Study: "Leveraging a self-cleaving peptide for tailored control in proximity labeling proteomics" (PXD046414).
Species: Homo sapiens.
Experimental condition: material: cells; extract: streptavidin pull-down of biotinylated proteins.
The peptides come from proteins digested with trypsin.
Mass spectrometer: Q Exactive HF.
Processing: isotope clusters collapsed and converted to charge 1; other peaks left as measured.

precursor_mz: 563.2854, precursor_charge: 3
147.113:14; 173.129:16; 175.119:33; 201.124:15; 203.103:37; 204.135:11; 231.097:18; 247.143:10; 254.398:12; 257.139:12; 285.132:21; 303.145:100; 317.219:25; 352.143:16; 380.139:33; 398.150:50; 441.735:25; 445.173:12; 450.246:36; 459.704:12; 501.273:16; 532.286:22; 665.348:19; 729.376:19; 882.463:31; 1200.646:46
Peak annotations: {"SI-CO internal": 173.129, "y1+": 175.119, "SI internal": 201.124, "a2+": 203.103, "b2+": 231.097, "y8-NH3++": 441.735, "y8++": 450.246, "y4+": 532.286, "y12++": 665.348, "y13++": 729.376, "y8-NH3+": 882.463, "y11+": 1200.646}
Possible peptides:
  TEQESITPGGRPPYR, probability 90%
Mods: none | Chemical formula: C72H114N22O25 | Share of listed intensity explained: 48% | Bond coverage: 6 of 14 | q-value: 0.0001 | From protein: Signal-induced proliferation-associated 1-like protein 3 (SIPA1L3, O60292) | Residues: 1063-1077 | Measured neutral mass: 1686.834 Da | Residues the ladder does not order: T1-E2, S5-T7, P8-R11, P12-Y14